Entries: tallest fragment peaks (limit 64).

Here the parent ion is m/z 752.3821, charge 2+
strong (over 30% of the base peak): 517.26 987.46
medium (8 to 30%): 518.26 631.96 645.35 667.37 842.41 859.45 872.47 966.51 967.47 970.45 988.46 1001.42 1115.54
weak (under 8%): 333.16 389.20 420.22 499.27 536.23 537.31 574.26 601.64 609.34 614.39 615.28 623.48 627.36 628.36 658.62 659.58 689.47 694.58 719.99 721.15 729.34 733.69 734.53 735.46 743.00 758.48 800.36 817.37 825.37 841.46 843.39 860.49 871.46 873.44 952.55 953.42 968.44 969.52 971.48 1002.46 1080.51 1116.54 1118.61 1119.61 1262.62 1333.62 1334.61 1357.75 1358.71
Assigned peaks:
ion	m/z
y2 +WK	333.16
y3 +S	420.22
y4 +P	517.26
y5 +Q	645.35
y6 +L	758.48
y7 +N	872.47
y8 +E	1001.42
y9 +N	1115.54
y10 +F	1262.62
y10++	631.96
y11 +A	1333.62
y11++	667.37
b4	389.20
b8	859.45
b9 +Q	987.46
b12 +PSW	1357.75
y4-H2O	499.27
y5-H2O	627.36
y5-NH3	628.36
b6-H2O	614.39
b6-NH3	615.28
b7-NH3	729.34
b8-H2O	841.46
b8-NH3	842.41
b9-NH3	970.45
y4 iso1	518.26
b8-NH3 iso1	843.39
b8 iso1	860.49
y7 iso1	873.44
b9-NH3 iso1	971.48
b9 iso1	988.46
y8 iso1	1002.46
y9 iso1	1116.54
y11 iso1	1334.61
b12 iso1	1358.71
Candidate sequences:
#1 AVAFNENLQPSWK (very high, 99%)
PTMs: none
Calculated mass: 1502.7518 Da
Share of listed intensity explained: 75%
Cleavages seen: 11 of 12
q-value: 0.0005
Precursor neutral mass: 1502.750 Da

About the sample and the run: The proteins had been digested by trypsin. Spectra from LTQ Orbitrap Velos, fragmentation method CID. Expect fragment mass errors of up to 0.5 m/z.